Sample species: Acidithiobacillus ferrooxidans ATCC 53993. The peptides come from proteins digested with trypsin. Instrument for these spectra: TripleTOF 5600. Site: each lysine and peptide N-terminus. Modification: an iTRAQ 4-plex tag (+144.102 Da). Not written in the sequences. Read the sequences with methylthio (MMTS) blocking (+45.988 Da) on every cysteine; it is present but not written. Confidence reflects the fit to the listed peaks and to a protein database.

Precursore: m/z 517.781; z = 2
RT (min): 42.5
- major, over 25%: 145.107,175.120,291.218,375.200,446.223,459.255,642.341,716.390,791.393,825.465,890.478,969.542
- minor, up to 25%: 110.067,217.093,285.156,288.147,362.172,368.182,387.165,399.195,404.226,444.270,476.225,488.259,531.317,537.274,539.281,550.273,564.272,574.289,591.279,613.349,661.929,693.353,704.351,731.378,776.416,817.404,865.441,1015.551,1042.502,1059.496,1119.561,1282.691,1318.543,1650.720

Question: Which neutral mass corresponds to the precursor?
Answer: Subtract 1.00728 from the m/z and multiply the result by 2: 1033.547 Da.

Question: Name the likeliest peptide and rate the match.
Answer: VSLSEAER
Match probability: 99%

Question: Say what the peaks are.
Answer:
175.120 → y1
375.200 → y3
531.317 → b4
591.279 → y5
704.351 → y6
791.393 → y7

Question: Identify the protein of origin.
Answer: Glycosyltransferase family 1 protein (DN052_11295, A0A2W1K313), residues 62 to 69 (shared; other genes: 1).

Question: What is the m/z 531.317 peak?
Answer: The m/z 531.317 peak is b4, meaning the first 4 residues (VSLS), charge 1+.

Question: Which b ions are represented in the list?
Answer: b4.

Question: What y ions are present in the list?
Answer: y1, y3, y5, y6 and y7.